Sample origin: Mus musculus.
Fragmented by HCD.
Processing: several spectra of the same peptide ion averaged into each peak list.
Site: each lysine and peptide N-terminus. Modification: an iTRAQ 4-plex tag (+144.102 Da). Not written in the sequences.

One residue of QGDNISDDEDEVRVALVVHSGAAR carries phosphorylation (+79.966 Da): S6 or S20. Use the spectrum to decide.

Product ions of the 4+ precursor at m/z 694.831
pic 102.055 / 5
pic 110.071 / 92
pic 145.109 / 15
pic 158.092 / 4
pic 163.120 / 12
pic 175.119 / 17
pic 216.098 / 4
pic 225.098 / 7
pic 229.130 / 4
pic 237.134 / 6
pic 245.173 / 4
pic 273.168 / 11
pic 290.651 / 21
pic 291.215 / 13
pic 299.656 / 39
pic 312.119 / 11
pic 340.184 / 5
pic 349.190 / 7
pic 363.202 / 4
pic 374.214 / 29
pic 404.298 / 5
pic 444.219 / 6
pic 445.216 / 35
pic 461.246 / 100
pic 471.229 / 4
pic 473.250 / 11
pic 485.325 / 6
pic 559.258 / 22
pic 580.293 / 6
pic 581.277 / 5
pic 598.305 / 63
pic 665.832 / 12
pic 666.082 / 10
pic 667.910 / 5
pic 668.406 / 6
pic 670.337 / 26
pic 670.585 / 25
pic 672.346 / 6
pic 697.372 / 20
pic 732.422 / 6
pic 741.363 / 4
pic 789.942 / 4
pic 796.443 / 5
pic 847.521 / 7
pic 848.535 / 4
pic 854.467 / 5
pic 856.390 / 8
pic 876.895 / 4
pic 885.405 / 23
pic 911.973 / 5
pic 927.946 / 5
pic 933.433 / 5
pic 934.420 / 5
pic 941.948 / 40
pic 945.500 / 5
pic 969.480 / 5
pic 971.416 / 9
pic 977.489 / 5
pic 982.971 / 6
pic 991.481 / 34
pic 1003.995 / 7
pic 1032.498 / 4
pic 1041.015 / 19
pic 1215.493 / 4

A modification at S6 accounts for y6++ at 299.656, y5+ at 461.246 and y6+ at 598.305, whereas one at S20 does not. Site = S6; peptide = QGDNIS(ph)DDEDEVRVALVVHSGAAR.

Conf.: secure, 99%
Identified fragments: y1+ at 175.119; y4+ at 374.214; y5+ at 461.246; y6+ at 598.305; y6++ at 299.656; y7+ at 697.372; y7++ at 349.190; y8+ at 796.443; y13++ at 667.910; y14++ at 732.422; y15++ at 789.942; y16++ at 854.467; y17++ at 911.973; y18++ at 969.480; b1+ at 273.168; b3+ at 445.216; b4+ at 559.258; b5+ at 672.346; y1-NH3+ at 158.092; y2-NH3+ at 229.130; y5-NH3+ at 444.219; y6-H2O+ at 580.293; y6-NH3+ at 581.277; y6-H2O++ at 290.651; y7-H2O++ at 340.184; y19-H3PO4++ at 1003.995; b6-H3PO4+ at 741.363; b7-H3PO4+ at 856.390; b8-H3PO4+ at 971.416; b10-H3PO4+ at 1215.493; b15-H3PO4++ at 885.405; b16-H3PO4++ at 941.948; b17-H3PO4++ at 991.481; b18-H3PO4++ at 1041.015; a1+ at 245.173; precursor-H3PO4++++ at 670.337; SGA internal at 216.098; HS internal at 225.098; VH internal at 237.134; imm(E) at 102.055; imm(H) at 110.071; whole tag at 145.109; y13++ M+1 at 668.406; precursor-H3PO4++++ M+1 at 670.585